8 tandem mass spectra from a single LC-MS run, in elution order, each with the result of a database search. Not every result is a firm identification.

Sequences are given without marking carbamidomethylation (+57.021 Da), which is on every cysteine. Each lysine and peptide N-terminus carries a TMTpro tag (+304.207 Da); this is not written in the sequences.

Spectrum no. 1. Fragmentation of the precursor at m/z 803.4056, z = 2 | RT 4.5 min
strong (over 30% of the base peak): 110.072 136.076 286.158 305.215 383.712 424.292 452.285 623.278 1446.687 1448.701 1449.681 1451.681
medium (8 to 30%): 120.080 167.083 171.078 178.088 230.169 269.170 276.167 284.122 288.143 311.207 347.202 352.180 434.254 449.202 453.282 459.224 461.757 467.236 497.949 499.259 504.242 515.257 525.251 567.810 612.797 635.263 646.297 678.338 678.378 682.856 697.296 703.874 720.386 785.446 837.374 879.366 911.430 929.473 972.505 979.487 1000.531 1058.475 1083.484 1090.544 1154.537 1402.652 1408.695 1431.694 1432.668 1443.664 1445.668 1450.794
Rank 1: FPESYTTEATR, probability 0.99
Explained intensity: 21%
Cleavages seen: 6 of 10
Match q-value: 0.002
Peak annotations: 120.080 imm F | 136.076 imm Y | 276.167 y2 | 305.215 intact tag | 347.202 y3 | 424.292 a1 | 452.285 b1 | 459.224 y4-NH3 | 678.338 y6 | 678.378 b3 | 1154.537 y10 | 1431.694 b10

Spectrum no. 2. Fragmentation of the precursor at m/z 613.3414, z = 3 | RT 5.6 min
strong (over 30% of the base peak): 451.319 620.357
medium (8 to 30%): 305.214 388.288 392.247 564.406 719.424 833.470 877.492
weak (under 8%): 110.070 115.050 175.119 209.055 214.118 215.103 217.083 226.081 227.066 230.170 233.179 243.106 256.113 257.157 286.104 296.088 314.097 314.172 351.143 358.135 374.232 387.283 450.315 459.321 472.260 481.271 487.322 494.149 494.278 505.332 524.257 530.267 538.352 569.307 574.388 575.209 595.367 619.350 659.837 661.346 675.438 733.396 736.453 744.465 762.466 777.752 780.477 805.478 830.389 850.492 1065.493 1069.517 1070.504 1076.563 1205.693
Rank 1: SLDVNQDSE[Dehydrated]LK, probability 0.55; else SLDVNQDS[Dehydrated]ELK, probability 0.35
The peaks do not settle the modification site.
Peak annotations for the first candidate: 214.118 int VN | 215.103 int DV | 296.088 int DSE[Dehydrated]-H2O | 305.214 intact tag | 314.097 int DSE[Dehydrated] | 358.135 int NQD | 392.247 b1 | 451.319 y1 | 487.322 b2-H2O | 494.278 y6-H2O++ | 505.332 b2 | 564.406 y2 | 620.357 b3 | 675.438 y3 | 719.424 b4 | 744.465 y4-H2O | 762.466 y4 | 805.478 a5 | 833.470 b5 | 877.492 y5 | 1076.563 b7

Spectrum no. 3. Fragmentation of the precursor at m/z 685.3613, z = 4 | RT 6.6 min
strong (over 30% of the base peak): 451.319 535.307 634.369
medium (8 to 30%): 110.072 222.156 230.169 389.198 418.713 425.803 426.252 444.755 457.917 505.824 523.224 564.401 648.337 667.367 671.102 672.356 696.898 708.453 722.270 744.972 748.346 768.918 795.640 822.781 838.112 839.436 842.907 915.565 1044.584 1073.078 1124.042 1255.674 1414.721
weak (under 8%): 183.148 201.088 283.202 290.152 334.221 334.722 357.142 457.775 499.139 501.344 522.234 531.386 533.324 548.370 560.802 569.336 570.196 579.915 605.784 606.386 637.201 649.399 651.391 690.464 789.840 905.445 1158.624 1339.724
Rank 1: TEVPLAENQ[Deamidated]RSGPDCAGSLK, probability 0.55; else TEVPLAEN[Deamidated]QRSGPDCAGSLK, probability 0.25; else TEVPLAENQRSGPDCAGSLK via the M+1 peak, probability 0.10
The extra dalton could be deamidation or an isotope peak.
Peak annotations for the first candidate: 357.142 int SGPD | 451.319 y1 | 535.307 b2 | 564.401 y2 | 606.386 a3 | 634.369 b3 | 648.337 y10++ | 708.453 y4 | 1044.584 b7 | 1158.624 b8

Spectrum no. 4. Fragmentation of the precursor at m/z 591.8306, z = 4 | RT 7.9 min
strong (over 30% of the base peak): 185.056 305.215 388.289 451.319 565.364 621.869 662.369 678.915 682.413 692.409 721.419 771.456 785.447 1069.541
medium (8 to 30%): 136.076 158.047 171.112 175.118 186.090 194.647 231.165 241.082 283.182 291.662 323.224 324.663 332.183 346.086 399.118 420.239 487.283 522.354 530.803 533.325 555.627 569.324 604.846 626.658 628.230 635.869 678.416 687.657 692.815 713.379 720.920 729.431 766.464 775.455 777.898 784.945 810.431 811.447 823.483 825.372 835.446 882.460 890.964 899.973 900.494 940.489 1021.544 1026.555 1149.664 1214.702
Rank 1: DLEIERPILGQN[Deamidated]DNK via the M+1 peak, probability 0.55; else DLEIERPILGQ[Deamidated]NDNK via the M+1 peak, probability 0.30
Peak annotations for the first candidate: 283.182 y2++ | 305.215 intact tag | 332.183 y3-NH3++ | 420.239 b1 | 451.319 y1 | 487.283 y10+++ | 530.803 b6++ | 533.325 b2 | 565.364 y2 | 635.869 b8++ | 662.369 b3 | 692.409 b9++ | 720.920 b10++ | 721.419 y10-H2O++ | 775.455 b4 | 784.945 b11++ | 785.447 b11++ isotope | 890.964 b13-H2O++ | 899.973 b13++

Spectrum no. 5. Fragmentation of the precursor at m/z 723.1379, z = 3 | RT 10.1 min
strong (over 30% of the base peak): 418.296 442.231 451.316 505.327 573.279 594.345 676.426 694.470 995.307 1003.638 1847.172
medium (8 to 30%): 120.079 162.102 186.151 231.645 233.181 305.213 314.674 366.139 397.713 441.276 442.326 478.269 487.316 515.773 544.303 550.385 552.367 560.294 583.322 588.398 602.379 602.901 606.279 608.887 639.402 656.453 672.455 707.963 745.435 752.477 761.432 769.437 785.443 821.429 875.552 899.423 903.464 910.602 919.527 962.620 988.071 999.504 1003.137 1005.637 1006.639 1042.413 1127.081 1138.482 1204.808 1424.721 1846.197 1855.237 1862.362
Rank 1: LSPGKLPILSTK via the M+1 peak, probability 0.99
Explained intensity: 23%
Cleavages seen: 8 of 11
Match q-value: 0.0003
Peak annotations: 305.213 intact tag | 418.296 b1 | 451.316 y1 | 487.316 b2-H2O | 505.327 b2 | 552.367 y2 | 602.379 b3 | 602.901 b6++ | 639.402 y3 | 707.963 b8++ | 752.477 y4 | 910.602 int PGKLPI | 962.620 y6

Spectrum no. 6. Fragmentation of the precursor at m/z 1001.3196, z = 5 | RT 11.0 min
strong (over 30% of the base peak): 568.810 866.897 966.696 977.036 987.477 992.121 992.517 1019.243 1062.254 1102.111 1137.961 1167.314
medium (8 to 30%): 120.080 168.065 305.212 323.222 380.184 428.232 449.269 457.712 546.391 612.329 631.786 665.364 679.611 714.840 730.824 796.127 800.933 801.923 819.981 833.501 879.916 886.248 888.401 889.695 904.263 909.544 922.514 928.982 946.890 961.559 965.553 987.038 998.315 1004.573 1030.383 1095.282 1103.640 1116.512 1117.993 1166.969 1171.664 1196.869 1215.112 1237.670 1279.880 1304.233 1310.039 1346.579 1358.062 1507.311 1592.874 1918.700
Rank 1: GSYM[Oxidation]EVEDN[Deamidated]RSQVETDDLILKPGVVHVIDVDRGEEK via the M+2 peak, probability 0.75; else GSYM[Oxidation]EVEDNRSQ[Deamidated]VETDDLILKPGVVHVIDVDRGEEK via the M+2 peak, probability 0.05; else GSYM[Oxidation]EVEDNRSQVETDDLILKPGVVHVIDVDRGEEK via the M+3 peak, probability 0.05
The extra dalton could be deamidation or an isotope peak.
Peak annotations for the first candidate: 305.212 intact tag | 449.269 b2 | 568.810 y7++ | 612.329 b3 | 800.933 y11++ | 833.501 y17+++ | 888.401 b5 | 922.514 y5 | 977.036 y15++ | 987.477 b6 | 1019.243 y22+++ | 1062.254 y23+++ | 1095.282 y24+++ | 1116.512 b7 | 1137.961 y25+++ | 1166.969 y26+++ | 1346.579 b9 | 1592.874 y23++

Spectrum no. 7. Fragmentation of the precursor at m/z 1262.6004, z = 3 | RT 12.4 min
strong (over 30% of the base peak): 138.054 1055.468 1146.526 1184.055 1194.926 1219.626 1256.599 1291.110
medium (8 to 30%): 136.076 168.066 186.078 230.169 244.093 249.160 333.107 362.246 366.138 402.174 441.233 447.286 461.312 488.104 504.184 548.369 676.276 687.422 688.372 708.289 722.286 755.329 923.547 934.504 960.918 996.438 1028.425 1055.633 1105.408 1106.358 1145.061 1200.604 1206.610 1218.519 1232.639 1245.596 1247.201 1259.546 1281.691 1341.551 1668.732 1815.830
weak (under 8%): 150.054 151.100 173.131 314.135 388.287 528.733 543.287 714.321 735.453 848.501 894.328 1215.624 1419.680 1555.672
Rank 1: AAFFVTLDETEEGYRSEDPDTSMDSYAK via the M+3 peak, probability 0.50
Peak annotations: 136.076 imm Y | 447.286 b2 | 923.547 b6-H2O | 1206.610 y8 | 1668.732 y26++

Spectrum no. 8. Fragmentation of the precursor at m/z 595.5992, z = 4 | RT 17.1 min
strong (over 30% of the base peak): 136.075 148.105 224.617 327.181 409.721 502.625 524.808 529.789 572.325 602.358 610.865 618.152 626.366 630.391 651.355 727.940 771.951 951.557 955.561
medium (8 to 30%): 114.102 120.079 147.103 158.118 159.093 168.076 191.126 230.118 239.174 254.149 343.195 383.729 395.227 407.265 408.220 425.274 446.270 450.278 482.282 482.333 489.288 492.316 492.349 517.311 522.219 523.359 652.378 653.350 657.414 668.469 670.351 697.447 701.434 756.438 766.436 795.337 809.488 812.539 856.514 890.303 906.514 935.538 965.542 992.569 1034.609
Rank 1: ANYLASPPLVIAYAIAGTIR via the M+1 peak, probability 0.80
Peak annotations: 136.075 imm Y | 343.195 int IAGT | 395.227 int SPPL | 407.265 int PPLV | 446.270 y4 | 517.311 y5 | 524.808 y10++ | 630.391 y6 | 653.350 b3 | 701.434 y7 | 727.940 y14++ | 766.436 b4 | 906.514 b6-H2O | 935.538 y9

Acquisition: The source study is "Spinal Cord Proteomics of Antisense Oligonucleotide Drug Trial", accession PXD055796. The analysed material came from Homo sapiens. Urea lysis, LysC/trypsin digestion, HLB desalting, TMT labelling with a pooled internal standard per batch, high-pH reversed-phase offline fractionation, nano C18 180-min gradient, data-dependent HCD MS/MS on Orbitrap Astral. Sample conditions: run type: fraction series; material: spinal cord tissue; extract: high-pH reversed-phase peptide fraction; fraction: 62. Digestion of the proteins employed trypsin. Recorded with HCD fragmentation (instrument: Orbitrap Astral).